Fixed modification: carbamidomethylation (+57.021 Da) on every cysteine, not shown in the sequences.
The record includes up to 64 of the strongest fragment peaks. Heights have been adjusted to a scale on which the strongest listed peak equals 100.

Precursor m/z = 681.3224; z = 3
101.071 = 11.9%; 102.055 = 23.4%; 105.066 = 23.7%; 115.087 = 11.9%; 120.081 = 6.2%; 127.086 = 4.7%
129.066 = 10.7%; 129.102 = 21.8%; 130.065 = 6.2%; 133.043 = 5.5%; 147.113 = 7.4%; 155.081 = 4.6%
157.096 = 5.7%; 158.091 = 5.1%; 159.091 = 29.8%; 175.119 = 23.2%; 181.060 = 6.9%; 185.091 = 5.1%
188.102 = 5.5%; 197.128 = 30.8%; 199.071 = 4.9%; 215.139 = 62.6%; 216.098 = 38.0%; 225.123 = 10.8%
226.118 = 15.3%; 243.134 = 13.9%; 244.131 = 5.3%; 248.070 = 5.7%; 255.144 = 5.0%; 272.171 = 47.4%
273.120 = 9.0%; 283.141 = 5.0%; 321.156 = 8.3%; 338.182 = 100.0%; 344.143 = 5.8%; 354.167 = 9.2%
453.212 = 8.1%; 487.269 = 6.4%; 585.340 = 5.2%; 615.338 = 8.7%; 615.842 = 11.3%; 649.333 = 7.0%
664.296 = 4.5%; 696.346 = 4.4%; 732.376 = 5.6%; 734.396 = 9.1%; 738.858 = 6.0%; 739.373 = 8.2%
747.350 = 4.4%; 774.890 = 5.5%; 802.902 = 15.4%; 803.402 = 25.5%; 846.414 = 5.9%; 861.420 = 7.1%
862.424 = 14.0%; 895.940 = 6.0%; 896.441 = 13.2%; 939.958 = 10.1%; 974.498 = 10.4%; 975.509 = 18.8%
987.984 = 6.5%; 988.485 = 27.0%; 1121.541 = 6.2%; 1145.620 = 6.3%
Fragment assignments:
- 147.113: y1 +K
- 649.333: y6
- 243.134: b2 +EI
- 129.102: y1-H2O
- 732.376: y7-CH4SO
- 846.414: y8-CH4SO
- 1121.541: y10-CH4SO
- 225.123: b2-H2O
- 354.167: b3-H2O
- 102.055: a1
- 215.139: a2
- 101.071: imm(Q)
- 120.081: imm(F)
First choice: EIELEDKFQNM(+15.99)GAQM(+15.99)VK
ID confidence: uncertain
Observed mass: 2040.945 Da

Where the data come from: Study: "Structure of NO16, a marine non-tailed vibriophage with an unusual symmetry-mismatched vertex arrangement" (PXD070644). The study's record names Vibrio anguillarum and Elsinorevirus NO16. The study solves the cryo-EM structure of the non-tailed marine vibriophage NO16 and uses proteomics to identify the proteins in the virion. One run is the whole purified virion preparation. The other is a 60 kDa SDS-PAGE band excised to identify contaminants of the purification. Recorded for this sample: material: SDS-PAGE gel band (60 kDa) of purified phage preparation; extract: in-gel trypsin digestion. Proteolysis: trypsin. The peptide ions were fragmented by HCD; the mass spectrometer was Orbitrap Exploris 240.